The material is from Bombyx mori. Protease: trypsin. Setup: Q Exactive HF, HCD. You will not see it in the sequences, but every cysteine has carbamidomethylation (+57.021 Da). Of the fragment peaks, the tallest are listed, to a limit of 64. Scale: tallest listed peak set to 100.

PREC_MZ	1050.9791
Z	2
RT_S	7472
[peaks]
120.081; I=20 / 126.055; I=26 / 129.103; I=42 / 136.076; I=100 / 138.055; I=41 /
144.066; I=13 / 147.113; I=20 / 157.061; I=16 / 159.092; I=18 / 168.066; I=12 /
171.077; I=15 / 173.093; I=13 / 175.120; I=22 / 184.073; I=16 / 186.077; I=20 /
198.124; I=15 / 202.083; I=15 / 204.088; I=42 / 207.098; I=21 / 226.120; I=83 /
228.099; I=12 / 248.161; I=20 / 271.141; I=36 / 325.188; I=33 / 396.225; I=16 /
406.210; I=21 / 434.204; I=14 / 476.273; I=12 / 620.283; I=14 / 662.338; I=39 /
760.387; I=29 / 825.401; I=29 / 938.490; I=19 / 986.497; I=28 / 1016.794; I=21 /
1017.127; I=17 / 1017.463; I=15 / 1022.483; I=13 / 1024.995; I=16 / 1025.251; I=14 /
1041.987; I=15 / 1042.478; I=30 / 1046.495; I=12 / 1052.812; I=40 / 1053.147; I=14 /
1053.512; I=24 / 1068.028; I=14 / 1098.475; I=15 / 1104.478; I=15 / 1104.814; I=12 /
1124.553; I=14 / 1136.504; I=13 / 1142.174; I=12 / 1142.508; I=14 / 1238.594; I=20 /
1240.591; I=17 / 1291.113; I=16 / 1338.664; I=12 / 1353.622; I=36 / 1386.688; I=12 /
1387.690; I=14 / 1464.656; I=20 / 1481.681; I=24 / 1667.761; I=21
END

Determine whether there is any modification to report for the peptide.
The answer is no.

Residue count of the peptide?
Length: 18 residues.

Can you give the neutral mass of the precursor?
2099.944 Da, obtained as 2 × (m/z − 1.00728).

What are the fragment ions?
136.076 = immonium Y; 129.103 = a2; 662.338 = y6; 1353.622 = y12; 271.141 = b3; 1042.478 = prec-NH3²⁺; 825.401 = y7; 1481.681 = y13; 1053.512 = y9; 406.210 = a4; 1667.761 = y14; 248.161 = y2; 1464.656 = y13-NH3; 147.113 = y1; 1238.594 = y11; 938.490 = y8; 159.092 = immonium W; 1041.987 = prec-H2O²⁺; 434.204 = b4; 1124.553 = y10; 620.283 = b5; 476.273 = y4

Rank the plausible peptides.
VGNYWQDNADLYGEEVTK - 0.99

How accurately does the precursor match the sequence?
m/z (calc) = 1050.9791; error = 0.0 ppm.

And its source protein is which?
Sex-specific storage-protein 2 (SP2, P20613), residues 367 to 384; number of other genes with the same peptide: 1.

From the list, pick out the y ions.
y1, y2, y4, y6, y7, y8, y9, y10, y11, y12, y13 and y14.

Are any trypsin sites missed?
Zero missed sites.